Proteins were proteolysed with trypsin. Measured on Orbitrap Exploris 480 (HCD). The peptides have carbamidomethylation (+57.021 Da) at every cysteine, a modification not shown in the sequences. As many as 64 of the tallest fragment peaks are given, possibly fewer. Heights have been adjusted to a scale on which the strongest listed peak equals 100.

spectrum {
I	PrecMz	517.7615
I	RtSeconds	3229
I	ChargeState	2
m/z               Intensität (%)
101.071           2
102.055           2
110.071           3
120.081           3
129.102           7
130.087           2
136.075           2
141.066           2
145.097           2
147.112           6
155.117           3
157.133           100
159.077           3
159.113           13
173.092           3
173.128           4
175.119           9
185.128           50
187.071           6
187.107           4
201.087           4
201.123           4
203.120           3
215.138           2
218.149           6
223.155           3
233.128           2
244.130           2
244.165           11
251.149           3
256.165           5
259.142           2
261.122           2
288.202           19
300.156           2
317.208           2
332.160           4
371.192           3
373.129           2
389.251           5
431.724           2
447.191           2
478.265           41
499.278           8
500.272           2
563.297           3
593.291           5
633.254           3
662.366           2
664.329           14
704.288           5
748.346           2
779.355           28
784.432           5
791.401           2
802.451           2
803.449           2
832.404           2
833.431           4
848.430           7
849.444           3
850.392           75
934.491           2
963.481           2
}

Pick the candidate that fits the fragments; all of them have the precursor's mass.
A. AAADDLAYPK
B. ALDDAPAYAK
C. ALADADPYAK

C
Number of matched b and y ions: 4 for A, 6 for B and 11 for C.

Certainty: 0.99
Matched peaks: 157.133: a2, 850.392: y8, 185.128: b2, 478.265: y4, 779.355: y7, 664.329: y6, 129.102: y1-H2O, 218.149: y2, 147.112: y1, 187.071: internal AD, 256.165: b3, 593.291: y5, 201.123: y2-NH3, 332.160: internal PYA, 159.077: internal AD-CO, 371.192: b4, 300.156: internal LAD, 261.122: internal PY, 130.087: y1-NH3, 136.075: Imm-Y, 963.481: y9, 233.128: internal PY-CO